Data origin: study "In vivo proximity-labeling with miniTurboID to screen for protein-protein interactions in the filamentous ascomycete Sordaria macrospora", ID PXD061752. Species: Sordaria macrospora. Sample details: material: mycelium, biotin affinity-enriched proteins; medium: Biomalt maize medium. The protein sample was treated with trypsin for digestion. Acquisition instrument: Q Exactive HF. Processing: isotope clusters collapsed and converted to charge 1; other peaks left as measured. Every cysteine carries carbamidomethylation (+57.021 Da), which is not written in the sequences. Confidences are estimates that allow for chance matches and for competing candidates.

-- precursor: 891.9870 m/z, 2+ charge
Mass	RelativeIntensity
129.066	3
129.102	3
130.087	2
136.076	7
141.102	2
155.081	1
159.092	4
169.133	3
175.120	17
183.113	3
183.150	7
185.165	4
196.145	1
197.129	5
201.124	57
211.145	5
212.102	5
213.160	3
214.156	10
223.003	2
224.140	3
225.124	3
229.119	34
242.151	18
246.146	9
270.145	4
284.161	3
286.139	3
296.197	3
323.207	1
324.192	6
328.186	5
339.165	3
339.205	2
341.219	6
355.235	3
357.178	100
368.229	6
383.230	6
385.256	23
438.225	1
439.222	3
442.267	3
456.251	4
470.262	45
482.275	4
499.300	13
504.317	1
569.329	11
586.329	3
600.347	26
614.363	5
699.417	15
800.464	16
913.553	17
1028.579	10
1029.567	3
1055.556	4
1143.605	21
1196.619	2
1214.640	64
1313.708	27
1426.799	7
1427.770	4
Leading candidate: DIQLVADDLTVTNPIR (confidence 99%)
PTMs: none
Monoisotopic mass: 1781.9523 Da
Precursor mass error: +4.0 ppm
Bonds covered: 13 of 15
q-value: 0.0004
Protein: Enolase (SMACR_00379, A0A8S8ZQ61)
Position in protein: 316-331
Precursor neutral mass: 1781.959 Da
Specificity: one end was not made by the enzyme
Residues the ladder does not order: D1-I2, P14-I15
Matched peaks: y1 = 175.120 | internal PI-CO = 183.150 | internal LV-CO = 185.165 | a2 = 201.124 | internal PI = 211.145 | internal NP = 212.102 | internal LV = 213.160 | internal IQ-CO = 214.156 | b2 = 229.119 | internal IQ = 242.151 | internal VAD = 286.139 | b3-H2O = 339.165 | internal QLV = 341.219 | internal IQL = 355.235 | b3 = 357.178 | y3-NH3 = 368.229 | y3 = 385.256 | a4 = 442.267 | b4 = 470.262 | y4-NH3 = 482.275 | y4 = 499.300 | b5 = 569.329 | y5 = 600.347 | y6 = 699.417 | y7 = 800.464 | y8 = 913.553 | y9 = 1028.579 | y10 = 1143.605 | y11 = 1214.640 | y12 = 1313.708 | y13 = 1426.799